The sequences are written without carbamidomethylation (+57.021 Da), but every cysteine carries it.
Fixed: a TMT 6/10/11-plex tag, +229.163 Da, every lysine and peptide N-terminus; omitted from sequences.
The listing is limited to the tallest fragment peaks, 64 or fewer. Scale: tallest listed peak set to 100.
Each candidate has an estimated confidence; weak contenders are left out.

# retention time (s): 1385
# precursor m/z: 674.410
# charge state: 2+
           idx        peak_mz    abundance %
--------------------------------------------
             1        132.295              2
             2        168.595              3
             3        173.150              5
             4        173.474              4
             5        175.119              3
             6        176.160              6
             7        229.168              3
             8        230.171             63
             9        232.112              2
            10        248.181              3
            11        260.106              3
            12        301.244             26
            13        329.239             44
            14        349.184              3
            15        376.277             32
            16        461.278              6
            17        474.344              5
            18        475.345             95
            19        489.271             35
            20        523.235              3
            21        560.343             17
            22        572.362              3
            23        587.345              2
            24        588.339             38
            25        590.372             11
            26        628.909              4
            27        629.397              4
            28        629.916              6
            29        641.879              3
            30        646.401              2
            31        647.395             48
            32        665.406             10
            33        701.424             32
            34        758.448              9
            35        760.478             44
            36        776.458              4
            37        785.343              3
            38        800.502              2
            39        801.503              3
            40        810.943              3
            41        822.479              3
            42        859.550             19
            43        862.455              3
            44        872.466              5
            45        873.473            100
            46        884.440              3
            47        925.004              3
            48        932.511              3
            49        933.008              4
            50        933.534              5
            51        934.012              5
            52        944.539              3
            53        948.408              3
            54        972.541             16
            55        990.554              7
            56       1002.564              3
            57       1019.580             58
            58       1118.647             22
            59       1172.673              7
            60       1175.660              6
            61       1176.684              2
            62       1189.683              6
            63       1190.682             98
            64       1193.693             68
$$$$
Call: VCVLGDVK (prob. 99%)
Calculated mass: 1346.7998 Da; Cleavages seen: 7 of 7
Annotation: intact tag at 230.171, int CV-CO at 232.112, int CV at 260.106, a1 at 301.244, b1 at 329.239, y1 at 376.277, a2 at 461.278, y2 at 475.345, b2 at 489.271, a3 at 560.343, y3-H2O at 572.362, b3 at 588.339, y3 at 590.372, y4 at 647.395, prec-H2O^2+ at 665.406, b4 at 701.424, b5 at 758.448, y5 at 760.478, y6 at 859.550, b6 at 873.473, b7 at 972.541, y7 at 1019.580

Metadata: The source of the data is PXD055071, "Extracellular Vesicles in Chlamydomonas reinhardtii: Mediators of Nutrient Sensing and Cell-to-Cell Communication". Organism of origin: Chlamydomonas reinhardtii. Proteolysis: trypsin. Setup: Orbitrap Fusion, HCD.